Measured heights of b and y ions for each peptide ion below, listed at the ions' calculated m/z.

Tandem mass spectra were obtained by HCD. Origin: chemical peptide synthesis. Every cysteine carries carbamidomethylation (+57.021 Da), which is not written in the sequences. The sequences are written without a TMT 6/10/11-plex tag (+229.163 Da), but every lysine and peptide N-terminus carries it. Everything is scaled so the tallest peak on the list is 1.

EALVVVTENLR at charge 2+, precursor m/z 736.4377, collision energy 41
175.1190 <0.540> "y1" / 288.2030 <0.100> "y2" / 359.2128 <0.610> "b1" / 402.2459 <0.450> "y3" / 430.2499 <0.630> "b2" /
531.2885 <0.070> "y4" / 543.3340 <0.780> "b3" / 632.3362 <0.100> "y5" / 642.4024 <1.000> "b4" / 731.4046 <0.160> "y6" /
741.4708 <0.690> "b5" / 830.4730 <0.250> "y7" / 840.5392 <0.230> "b6" / 929.5414 <0.230> "y8" / 941.5869 <0.060> "b7" /
1042.6255 <0.150> "y9" / 1070.6295 <0.040> "b8" / 1113.6626 <0.300> "y10" / 1184.6724 <0.020> "b9"

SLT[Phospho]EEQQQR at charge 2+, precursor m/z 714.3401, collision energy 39
175.1190 <0.960> "y1" / 303.1775 <0.220> "y2" / 317.2022 <1.000> "b1" / 430.2863 <0.580> "b2" / 431.2361 <0.170> "y3" /
559.2947 <0.720> "y4" / 688.3373 <0.540> "y5" / 740.3429 <0.040> "b4" / 817.3799 <0.590> "y6" / 869.3855 <0.060> "b5" /
997.4441 <0.050> "b6" / 1125.5027 <0.020> "b7"

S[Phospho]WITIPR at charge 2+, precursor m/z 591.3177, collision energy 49
175.1190 <0.650> "y1" / 272.1717 <1.000> "y2" / 385.2558 <0.160> "y3" / 397.1686 <0.160> "b1" / 486.3035 <0.260> "y4" /
599.3875 <0.170> "y5" / 696.3320 <0.040> "b3" / 785.4669 <0.130> "y6"

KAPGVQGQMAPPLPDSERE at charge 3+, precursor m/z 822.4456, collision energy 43
148.0604 <0.040> "y1" / 294.2177 <0.210> "b1++" / 304.1616 <0.330> "y2" / 329.7362 <0.310> "b2++" / 366.6616 <0.090> "y6++" /
378.2626 <0.070> "b3++" / 406.7733 <0.680> "b4++" / 433.2041 <0.080> "y3" / 456.3076 <0.390> "b5++" / 520.2361 <1.000> "y4" /
520.3369 <0.660> "b6++" / 548.8476 <0.610> "b7++" / 587.4281 <0.820> "b1" / 612.8769 <0.710> "b8++" / 635.2631 <0.070> "y5" /
658.4652 <0.460> "b2" / 678.3971 <0.100> "b9++" / 713.9156 <0.040> "b10++" / 732.3159 <0.560> "y6" / 755.5180 <0.040> "b3" /
812.5394 <0.170> "b4" / 845.4000 <0.090> "y7" / 942.4527 <0.290> "y8" / 1039.5055 <0.350> "y9" / 1096.6879 <0.070> "b7" /
1110.5426 <0.100> "y10" / 1224.7465 <0.050> "b8" / 1241.5830 <0.050> "y11" / 1426.6631 <0.030> "y13"

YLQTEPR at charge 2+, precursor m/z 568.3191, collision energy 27
175.1190 <0.050> "y1" / 272.1717 <1.000> "y2" / 393.2336 <0.050> "b1" / 506.3176 <0.030> "b2" / 630.3206 <0.020> "y5" /
634.3762 <0.040> "b3" / 735.4238 <0.030> "b4" / 743.4046 <0.030> "y6" / 864.4664 <0.500> "b5" / 961.5192 <0.010> "b6"